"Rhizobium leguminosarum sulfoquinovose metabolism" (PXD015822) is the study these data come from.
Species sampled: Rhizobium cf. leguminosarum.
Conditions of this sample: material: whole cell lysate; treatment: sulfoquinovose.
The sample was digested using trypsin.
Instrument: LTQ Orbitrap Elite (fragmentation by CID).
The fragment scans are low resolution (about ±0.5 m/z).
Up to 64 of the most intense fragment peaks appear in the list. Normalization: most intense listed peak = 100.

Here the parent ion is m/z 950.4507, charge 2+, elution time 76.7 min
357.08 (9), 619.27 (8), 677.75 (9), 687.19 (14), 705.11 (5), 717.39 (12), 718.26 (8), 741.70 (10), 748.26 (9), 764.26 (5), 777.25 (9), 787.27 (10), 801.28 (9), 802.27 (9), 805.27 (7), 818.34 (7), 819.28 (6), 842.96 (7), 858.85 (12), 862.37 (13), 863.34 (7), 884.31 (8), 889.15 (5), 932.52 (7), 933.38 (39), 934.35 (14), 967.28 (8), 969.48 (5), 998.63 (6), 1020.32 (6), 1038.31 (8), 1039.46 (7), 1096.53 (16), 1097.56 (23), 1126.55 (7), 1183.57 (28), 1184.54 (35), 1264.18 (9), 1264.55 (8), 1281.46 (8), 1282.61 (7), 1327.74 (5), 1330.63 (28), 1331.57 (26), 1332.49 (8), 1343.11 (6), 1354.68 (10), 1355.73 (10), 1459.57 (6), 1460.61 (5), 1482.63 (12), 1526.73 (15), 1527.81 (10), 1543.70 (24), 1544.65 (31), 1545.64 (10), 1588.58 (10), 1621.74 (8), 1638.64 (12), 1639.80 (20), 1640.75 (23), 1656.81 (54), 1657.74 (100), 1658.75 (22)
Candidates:
- ALQEQFSYANEMMIPK	near certain
Calculated mass: 1898.8907 Da | Bonds covered: 9 of 15 | Order taken from the database: A1-Q5, P15-K16
Explained peaks:
m/z 1656.81: b14
m/z 933.38: y8
m/z 1330.63: y11
m/z 1183.57: y10
m/z 1331.57: y11 isotope
m/z 1543.70: b13
m/z 1640.75: b14-NH3 isotope
m/z 1639.80: b14-NH3
m/z 1096.53: y9
m/z 1526.73: b13-NH3
m/z 934.35: y8 isotope
m/z 862.37: y7
m/z 717.39: b6
m/z 1527.81: b13-NH3 isotope
m/z 787.27: b7-NH3
m/z 748.26: y6
m/z 1281.46: b11
m/z 619.27: y5
m/z 1264.55: b11-NH3
m/z 863.34: y7 isotope
m/z 1282.61: b11 isotope